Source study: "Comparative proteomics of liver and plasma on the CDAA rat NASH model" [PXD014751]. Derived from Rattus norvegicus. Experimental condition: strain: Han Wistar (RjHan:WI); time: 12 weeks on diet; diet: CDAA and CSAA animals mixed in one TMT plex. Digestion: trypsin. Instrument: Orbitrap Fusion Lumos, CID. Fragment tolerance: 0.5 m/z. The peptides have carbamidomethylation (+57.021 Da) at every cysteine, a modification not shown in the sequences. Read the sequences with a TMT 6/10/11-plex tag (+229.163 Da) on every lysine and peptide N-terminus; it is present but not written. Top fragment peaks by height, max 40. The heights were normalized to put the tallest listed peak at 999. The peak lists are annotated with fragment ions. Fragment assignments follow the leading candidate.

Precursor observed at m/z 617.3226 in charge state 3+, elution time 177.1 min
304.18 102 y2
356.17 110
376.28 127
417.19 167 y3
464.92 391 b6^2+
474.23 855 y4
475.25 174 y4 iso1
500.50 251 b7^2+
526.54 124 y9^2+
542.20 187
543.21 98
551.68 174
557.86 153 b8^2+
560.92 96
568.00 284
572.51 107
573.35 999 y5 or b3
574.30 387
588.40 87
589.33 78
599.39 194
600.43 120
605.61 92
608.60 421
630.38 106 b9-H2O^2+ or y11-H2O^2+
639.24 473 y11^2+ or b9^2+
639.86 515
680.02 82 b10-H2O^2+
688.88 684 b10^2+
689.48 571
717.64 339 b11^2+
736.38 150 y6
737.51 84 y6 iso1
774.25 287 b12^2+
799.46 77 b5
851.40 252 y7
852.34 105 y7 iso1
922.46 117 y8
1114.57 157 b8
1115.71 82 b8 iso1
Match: VMIPEEADYVGIER
Assignment confidence: 0.99
Next best: nothing close
Mods: only the fixed ones; Calculated monoisotopic mass: 1848.9494 Da; Precursor error: -1.9 ppm; Share of listed intensity explained: 63%; Measured neutral mass: 1848.946 Da; Termini: one end was not made by the enzyme; Stretches of unproven order: V1-E5, Y9-V10, E13-R14